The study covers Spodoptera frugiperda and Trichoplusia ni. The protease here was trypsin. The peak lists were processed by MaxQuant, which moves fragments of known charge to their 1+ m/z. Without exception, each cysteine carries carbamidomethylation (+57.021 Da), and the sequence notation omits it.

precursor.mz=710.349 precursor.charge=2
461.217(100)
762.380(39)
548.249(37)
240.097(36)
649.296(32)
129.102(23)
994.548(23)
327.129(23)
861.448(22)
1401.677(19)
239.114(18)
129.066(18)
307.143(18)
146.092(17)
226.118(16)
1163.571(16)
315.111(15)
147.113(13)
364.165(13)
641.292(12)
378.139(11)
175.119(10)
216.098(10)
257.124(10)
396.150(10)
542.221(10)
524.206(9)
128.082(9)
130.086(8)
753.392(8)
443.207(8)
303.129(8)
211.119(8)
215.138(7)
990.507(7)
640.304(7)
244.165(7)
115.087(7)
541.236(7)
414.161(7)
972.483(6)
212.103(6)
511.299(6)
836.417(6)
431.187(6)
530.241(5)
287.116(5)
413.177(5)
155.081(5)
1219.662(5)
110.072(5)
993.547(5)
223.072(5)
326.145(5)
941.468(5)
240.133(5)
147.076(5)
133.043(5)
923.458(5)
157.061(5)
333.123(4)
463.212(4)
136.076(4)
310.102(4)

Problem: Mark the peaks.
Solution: 147.113 [y(1) +K], 307.143 [y(2) +C], 364.165 [y(3) +G], 461.217 [y(4) +P], 548.249 [y(5) +S], 649.296 [y(6) +T], 762.380 [y(7) +L], 861.448 [y(8) +V], 1163.571 [y(11) +SSQ], 257.124 [b(2) +QQ], 431.187 [b(4) +SS], 129.102 [y(1)-18], 130.086 [y(1)-17], 443.207 [y(4)-18], 530.241 [y(5)-18], 972.483 [y(9)-17], 239.114 [b(2)-18], 240.097 [b(2)-17], 326.145 [b(3)-18], 327.129 [b(3)-17], 413.177 [b(4)-18], 414.161 [b(4)-17], 541.236 [b(5)-18], 542.221 [b(5)-17], 640.304 [b(6)-18], 641.292 [b(6)-17], 753.392 [b(7)-18], 941.468 [b(9)-18], 155.081 [PG internal], 215.138 [LT internal], 216.098 [QS internal], 303.129 [QSS internal], 315.111 [PGC internal], 133.043 [imm C(cam)]

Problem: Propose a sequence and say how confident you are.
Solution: QQSSQVLTSPGCK (high, 99%)

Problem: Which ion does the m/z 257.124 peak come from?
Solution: m/z 257.124 is due to b(2), that is, the first 2 residues (QQ), charge 1+.

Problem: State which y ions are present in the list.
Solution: y1, y2, y3, y4, y5, y6, y7, y8 and y11.